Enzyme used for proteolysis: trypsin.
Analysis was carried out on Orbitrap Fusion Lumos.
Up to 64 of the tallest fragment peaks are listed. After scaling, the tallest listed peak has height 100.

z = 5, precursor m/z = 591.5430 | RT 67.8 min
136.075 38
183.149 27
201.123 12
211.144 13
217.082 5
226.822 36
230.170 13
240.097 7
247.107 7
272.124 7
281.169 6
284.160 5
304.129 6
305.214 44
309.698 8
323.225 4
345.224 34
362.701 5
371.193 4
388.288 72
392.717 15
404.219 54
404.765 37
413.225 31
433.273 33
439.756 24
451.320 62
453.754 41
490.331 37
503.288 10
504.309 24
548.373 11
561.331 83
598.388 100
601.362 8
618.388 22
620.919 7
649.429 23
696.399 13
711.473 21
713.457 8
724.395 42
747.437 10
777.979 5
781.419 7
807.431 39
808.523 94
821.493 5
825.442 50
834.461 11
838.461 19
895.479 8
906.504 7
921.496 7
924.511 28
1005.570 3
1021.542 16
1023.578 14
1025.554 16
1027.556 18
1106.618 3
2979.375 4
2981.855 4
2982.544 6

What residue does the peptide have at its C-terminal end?
K, lysine.

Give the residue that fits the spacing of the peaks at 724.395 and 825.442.
A difference of 101.047 is observed; it matches threonine (T), residue mass 101.048.

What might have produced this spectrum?
(tmtpro)-QAGYTVVTTSSEQGK(tmtpro)PLFK(tmtpro)
Reliability: 99%

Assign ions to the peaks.
598.388: y2, 808.523: y4, 561.331: b3, 451.320: y1, 825.442: b5, 305.214: whole tag, 724.395: b4, 807.431: b5-H2O, 136.075: Imm-Y, 490.331: internal GK(tmtpro), 404.765: y4++, 433.273: b1, 924.511: b6, 183.149: internal PL-CO, 504.309: b2, 649.429: y6++, 618.388: internal QGK(tmtpro), 711.473: y3, 1023.578: b7, 696.399: a4, 211.144: internal PL, 201.123: internal TV, 713.457: y7++, 906.504: b6-H2O, 620.919: y5++, 777.979: y8++, 821.493: y9++, 217.082: internal SE, 1106.618: b8-H2O, 1005.570: b7-H2O

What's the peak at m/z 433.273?
m/z 433.273 is due to b1, that is, the first residue (Q), charge 1+.

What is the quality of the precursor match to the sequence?
Calculated m/z: 591.5421; error: +1.5 ppm.

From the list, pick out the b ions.
b1, b2, b3, b4, b5, b6 and b7.